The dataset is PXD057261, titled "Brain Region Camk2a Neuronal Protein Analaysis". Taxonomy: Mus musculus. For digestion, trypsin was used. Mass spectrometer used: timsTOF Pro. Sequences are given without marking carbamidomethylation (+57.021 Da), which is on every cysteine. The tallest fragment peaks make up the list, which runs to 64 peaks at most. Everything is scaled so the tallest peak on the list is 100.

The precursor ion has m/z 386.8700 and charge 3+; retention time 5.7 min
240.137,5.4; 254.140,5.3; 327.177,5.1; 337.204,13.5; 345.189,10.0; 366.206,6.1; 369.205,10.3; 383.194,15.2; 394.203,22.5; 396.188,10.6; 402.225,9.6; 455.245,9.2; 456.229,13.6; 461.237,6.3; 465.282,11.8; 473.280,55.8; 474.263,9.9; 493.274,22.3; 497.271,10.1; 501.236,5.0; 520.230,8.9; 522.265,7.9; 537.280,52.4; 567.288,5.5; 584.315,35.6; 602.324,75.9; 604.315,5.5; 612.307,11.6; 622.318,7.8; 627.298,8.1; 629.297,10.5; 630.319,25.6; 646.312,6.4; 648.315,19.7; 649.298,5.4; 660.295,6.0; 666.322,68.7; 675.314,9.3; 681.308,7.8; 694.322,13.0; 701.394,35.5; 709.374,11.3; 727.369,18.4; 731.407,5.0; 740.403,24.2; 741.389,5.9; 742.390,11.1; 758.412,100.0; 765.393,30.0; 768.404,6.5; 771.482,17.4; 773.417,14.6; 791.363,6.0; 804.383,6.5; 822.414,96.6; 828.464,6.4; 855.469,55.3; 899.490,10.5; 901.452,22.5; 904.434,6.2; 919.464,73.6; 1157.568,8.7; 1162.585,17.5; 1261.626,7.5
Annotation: 240.137: b2; 383.194: y6^2; 394.203: b4; 465.282: a5; 473.280: y4-CH4SO; 493.274: b5; 537.280: y4; 602.324: y5-CH4SO; 604.315: b6-H2O; 622.318: b6; 648.315: y5-H2O; 649.298: y5-NH3; 666.322: y5; 701.394: y6-CH4SO; 758.412: y7-CH4SO; 765.393: y6; 822.414: y7; 855.469: y8-CH4SO; 901.452: y8-H2O; 919.464: y8
Ranking:
  [-18.0106]-EKPGVESM[+15.9949]RK (0.65)